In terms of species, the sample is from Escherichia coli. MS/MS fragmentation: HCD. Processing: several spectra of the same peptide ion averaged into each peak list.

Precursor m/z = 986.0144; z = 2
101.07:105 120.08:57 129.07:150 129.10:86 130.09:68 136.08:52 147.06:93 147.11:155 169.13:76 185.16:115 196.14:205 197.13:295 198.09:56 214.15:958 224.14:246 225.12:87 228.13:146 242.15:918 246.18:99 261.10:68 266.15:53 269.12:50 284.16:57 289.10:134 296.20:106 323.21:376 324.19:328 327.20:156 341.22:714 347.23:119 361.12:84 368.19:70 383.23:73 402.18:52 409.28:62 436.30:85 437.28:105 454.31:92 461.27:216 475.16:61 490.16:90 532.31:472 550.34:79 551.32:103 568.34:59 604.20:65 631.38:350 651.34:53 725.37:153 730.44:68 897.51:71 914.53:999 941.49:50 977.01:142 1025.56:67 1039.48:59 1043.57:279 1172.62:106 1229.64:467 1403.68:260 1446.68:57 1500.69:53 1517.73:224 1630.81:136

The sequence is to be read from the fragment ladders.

Taking the precursor at m/z 986.0144 with its charge of 2+, we get a neutral mass of 1970.014 Da.

The y series is read from the C-terminus and starts from water plus a proton (19.018):
y1 147.11: +128.09 = K
y2 246.18: +99.07 = V
y3 347.23: +101.05 = T
y4 461.27: +114.04 = N
y5 532.31: +71.04 = A
y6 631.38: +99.07 = V
y7 730.44: +99.06 = V
y9 914.53: +184.09 = a gap that fits P + S (order open)
y10 1043.57: +129.04 = E
y11 1172.62: +129.05 = E
y12 1229.64: +57.02 = G
y ion 1403.68: +174.04 = a gap that fits A + C (order open)
y ion 1517.73: +114.05 = N
y ion 1630.81: +113.08 = L/I
From the last y ion to the intact peptide (MH+): 340.21 = a gap that this step does not resolve

Here is the b series, read from the N-terminus and starting from a proton (1.007):
b2 242.15: +241.14 = a gap that fits L/I + Q (order open)
b3 341.22: +99.07 = V

Together the steps give (241.14 Da)VLN(174.04 Da)GEE(184.09 Da)VVANTVK, with each open stretch written as its mass. I and L are not distinguished.

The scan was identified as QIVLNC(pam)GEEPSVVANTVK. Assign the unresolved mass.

QI accounts for the 241.14 gap (calc. 241.143).
C(pam) accounts for the 174.04 gap (calc. 174.046).
PS accounts for the 184.09 gap (calc. 184.085).
The whole peptide comes to 1970.014 Da, against 1970.014 measured.

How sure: secure, 99%
What each peak is: y9 at 914.53, a2 at 214.15, b2 at 242.15, b3 at 341.22, y5 at 532.31, y12 at 1229.64, b3-H2O at 323.21, y6 at 631.38, b3-NH3 at 324.19, y10 at 1043.57, y13 at 1403.68, b2-H2O at 224.14, y14 at 1517.73, y4 at 461.27, int. VLN at 327.20, y1 at 147.11, b6-NH3 at 725.37, int. LN at 228.13, precursor-H2O++ at 977.01, y15 at 1630.81, int. NC(pam) at 289.10, y3 at 347.23, y11 at 1172.62, a1 at 101.07, b4-NH3 at 437.28, b5-NH3 at 551.32, y2 at 246.18, int. C(pam)GEE at 490.16, b2-NH3 at 225.12, y1-H2O at 129.10, b4-H2O at 436.30, int. C(pam)GE at 361.12, b5-H2O at 550.34, int. PSVV at 383.23, y9-NH3 at 897.51, int. NC(pam)-CO at 261.10, y1-NH3 at 130.09, y7 at 730.44, y10-H2O at 1025.56, int. NC(pam)GE at 475.16, b9-H2O at 1039.48, int. PSV at 284.16, y14-NH3 at 1500.69, int. PSV-H2O at 266.15, int. LNC(pam) at 402.18